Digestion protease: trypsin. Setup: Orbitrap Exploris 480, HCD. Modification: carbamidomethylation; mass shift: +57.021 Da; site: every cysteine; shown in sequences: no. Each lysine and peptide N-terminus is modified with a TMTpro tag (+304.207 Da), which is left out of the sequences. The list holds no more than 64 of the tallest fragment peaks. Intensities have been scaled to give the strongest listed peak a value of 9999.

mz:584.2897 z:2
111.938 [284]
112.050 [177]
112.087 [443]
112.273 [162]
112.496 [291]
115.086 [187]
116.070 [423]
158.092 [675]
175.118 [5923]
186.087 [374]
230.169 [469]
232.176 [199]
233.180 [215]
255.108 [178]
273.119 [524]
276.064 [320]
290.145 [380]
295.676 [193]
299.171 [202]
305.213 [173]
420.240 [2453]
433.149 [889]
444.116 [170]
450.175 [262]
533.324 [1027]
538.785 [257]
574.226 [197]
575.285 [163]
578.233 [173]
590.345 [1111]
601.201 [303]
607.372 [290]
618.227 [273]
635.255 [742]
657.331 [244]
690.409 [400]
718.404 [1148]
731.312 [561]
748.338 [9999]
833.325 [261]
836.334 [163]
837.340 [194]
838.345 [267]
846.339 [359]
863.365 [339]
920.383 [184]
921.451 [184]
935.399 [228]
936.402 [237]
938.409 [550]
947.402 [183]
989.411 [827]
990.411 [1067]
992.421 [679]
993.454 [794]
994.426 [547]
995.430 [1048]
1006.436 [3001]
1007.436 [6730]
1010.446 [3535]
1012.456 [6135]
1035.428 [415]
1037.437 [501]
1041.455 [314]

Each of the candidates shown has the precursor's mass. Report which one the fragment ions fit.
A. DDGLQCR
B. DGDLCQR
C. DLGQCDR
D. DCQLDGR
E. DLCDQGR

Answer: C
Totals of matched b and y ions: 4 for A, 4 for B, 11 for C, 4 for D and 6 for E.

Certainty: 0.99
Annotated peaks: y6+ = 748.338 | y1+ = 175.118 | b1+ = 420.240 | b4+ = 718.404 | b3+ = 590.345 | b2+ = 533.324 | y3-NH3+ = 433.149 | b6+ = 993.454 | y5+ = 635.255 | y1-NH3+ = 158.092 | y6-NH3+ = 731.312 | y2-NH3+ = 273.119 | R-NH3 immonium = 112.087 | a4+ = 690.409 | y2+ = 290.145 | GQ internal = 186.087 | CD internal = 276.064 | y5-NH3+ = 618.227 | y3+ = 450.175 | LGQ internal = 299.171 | intact tag = 305.213 | y4+ = 578.233 | precursor-H2O++ = 575.285